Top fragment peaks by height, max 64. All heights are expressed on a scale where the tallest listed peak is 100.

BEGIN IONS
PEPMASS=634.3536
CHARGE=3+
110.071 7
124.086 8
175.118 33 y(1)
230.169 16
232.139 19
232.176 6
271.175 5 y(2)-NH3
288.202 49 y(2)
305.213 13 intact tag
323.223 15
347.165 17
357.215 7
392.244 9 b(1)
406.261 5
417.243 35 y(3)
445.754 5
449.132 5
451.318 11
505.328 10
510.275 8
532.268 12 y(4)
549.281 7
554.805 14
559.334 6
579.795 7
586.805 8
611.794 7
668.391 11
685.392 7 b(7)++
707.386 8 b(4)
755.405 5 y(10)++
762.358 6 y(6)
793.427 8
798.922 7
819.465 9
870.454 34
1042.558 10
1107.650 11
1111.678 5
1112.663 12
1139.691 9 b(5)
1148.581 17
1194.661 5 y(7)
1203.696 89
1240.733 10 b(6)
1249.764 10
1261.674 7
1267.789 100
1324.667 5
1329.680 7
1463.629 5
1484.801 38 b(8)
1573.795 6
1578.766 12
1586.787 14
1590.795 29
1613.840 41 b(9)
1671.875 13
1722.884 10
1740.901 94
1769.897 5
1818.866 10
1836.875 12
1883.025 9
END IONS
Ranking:
1. (+304.21)-SSEVK(+304.21)TEDELR [99%]
Mods: a TMTpro tag on the N-terminus and a TMTpro tag on K5; Calculated mass: 1900.0399 Da; Precursor error: -0.5 ppm; Protein: Methylglutaconyl-CoA hydratase, mitochondrial (Auh, Q9JLZ3); Location: 43-53; Protein's organism: Mus musculus; Termini: one end was not made by the enzyme

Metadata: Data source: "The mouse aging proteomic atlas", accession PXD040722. The biological material was derived from Mus musculus. Protein digestion was performed with trypsin. The instrument in this experiment was Orbitrap Fusion Lumos.